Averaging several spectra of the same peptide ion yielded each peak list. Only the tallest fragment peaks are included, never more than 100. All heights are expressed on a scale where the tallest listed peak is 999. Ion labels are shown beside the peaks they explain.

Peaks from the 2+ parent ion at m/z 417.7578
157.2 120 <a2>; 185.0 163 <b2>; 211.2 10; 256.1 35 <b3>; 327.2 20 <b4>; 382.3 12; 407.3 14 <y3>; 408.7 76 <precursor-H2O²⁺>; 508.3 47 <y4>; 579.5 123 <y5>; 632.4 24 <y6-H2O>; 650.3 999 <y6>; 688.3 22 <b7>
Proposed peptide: ALAATFLK (0.99)
Monoisotopic mass: 833.5011 Da
Intensity explained: 99%
Cleavages seen: 5 of 7
Source protein: ATP-dependent RNA helicase dbp3 (dbp3, Q10202)
Taxon: Schizosaccharomyces pombe
Order not fixed by the main ion series: A1-L2, F6-L7

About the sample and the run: The sample is from Schizosaccharomyces pombe. Method used for fragmentation: CID. Expect fragment mass errors of up to 0.5 m/z.